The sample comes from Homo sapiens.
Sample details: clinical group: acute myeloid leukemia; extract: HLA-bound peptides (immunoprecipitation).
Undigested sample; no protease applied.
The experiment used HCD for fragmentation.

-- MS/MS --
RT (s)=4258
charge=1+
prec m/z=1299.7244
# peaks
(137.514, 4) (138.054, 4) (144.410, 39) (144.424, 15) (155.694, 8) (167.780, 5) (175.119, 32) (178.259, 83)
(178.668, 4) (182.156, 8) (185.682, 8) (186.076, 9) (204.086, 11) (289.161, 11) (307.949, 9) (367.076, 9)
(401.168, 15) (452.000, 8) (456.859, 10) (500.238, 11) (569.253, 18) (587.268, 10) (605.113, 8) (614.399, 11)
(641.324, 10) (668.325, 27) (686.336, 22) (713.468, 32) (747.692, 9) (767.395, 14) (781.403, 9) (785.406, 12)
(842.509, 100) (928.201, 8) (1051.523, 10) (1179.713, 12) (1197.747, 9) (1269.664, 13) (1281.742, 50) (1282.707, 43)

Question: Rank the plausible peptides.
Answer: SVVGDEVVLINR
Posterior probability: 99%
Other possibilities: none close

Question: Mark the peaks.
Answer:
- 175.12: y1
- 289.16: y2
- 614.40: y5
- 713.47: y6
- 842.51: y7
- 587.27: b6
- 686.34: b7
- 785.41: b8
- 569.25: b6-18
- 668.33: b7-18
- 767.40: b8-18
- 1282.71: precursor-17
- 401.17: int VGDE